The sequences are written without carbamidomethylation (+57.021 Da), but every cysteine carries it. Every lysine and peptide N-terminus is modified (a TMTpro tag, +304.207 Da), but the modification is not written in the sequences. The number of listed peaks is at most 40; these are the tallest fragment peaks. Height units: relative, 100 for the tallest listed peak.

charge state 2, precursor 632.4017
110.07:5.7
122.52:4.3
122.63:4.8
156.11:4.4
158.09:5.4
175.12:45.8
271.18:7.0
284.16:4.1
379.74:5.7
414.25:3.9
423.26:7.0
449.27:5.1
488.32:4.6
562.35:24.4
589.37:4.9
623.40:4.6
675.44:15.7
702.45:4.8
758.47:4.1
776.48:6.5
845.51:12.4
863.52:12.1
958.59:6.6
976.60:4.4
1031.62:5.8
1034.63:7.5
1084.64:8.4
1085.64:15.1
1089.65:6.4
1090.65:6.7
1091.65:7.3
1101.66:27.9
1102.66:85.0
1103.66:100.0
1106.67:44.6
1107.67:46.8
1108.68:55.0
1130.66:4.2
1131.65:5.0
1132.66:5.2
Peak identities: 175.12 -> y1 +R, 488.32 -> y4 +SLL, 589.37 -> y5 +T, 702.45 -> y6 +I, 449.27 -> b2 +GS, 562.35 -> b3 +L, 675.44 -> b4 +I, 776.48 -> b5 +T, 863.52 -> b6 +S, 976.60 -> b7 +L, 158.09 -> y1-17, 271.18 -> y2-17, 758.47 -> b5-18, 845.51 -> b6-18, 958.59 -> b7-18, 623.40 -> precursor-18^2+
Putative peptide: GSLITSLLR
Confidence: very high
Mods: only the fixed ones | Precursor error: +0.5 ppm | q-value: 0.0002 | Observed mass: 1262.789 Da | Order not shown by the fragments: G1-S2

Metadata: Species sampled: Homo sapiens. Protease for the digest: trypsin. Acquired with HCD fragmentation.